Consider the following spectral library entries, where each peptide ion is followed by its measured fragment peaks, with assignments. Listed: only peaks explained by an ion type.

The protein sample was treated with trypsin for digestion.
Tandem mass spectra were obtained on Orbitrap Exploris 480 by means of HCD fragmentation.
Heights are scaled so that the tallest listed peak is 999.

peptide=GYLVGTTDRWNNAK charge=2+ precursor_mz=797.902
129.10 219 y1-H2O
130.09 109 y1-NH3
136.08 141 imm(Y)
147.11 293 y1
193.10 344 a2
218.15 168 y2
221.09 692 b2
332.19 82 y3
334.18 999 b3
405.25 65 a4
433.25 88 b4
446.23 60 y4
553.28 50 y9++
573.28 48 y10-NH3++
581.78 196 y10++
631.32 307 y11++
679.34 60 y12-NH3++
687.86 315 y12++
769.38 53 y13++
788.42 140 y6
788.90 144 prec-H2O++
789.40 358 prec-NH3++
903.45 67 y7
963.49 44 b9
1004.49 145 y8
1088.52 50 y9-NH3
1105.53 153 y9
1144.56 53 y10-H2O
1145.54 248 y10-NH3
1162.56 971 y10
1244.61 104 y11-NH3
1261.63 422 y11
1374.72 66 y12
1377.66 108 b12
1448.71 111 b13
Est. probability: 99%

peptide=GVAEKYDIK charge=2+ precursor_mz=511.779
129.10 999 a2
130.09 54 y1-NH3
136.08 49 imm(Y)
147.11 124 y1
157.10 130 b2
228.14 40 b3
260.20 191 y2
538.28 39 y4
666.38 55 y5
763.36 118 b7
795.42 47 y6
866.46 165 y7
Est. probability: 99%

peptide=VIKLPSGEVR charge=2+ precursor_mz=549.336
102.06 46 imm(E)
175.12 130 y1
185.16 249 a2
213.16 95 b2
274.19 64 y2
322.67 55 y6++
341.25 53 b3
436.33 66 b4-H2O
443.26 158 y8++
454.34 181 b4
644.34 999 y6
757.42 301 y7
885.52 285 y8
Est. probability: 99%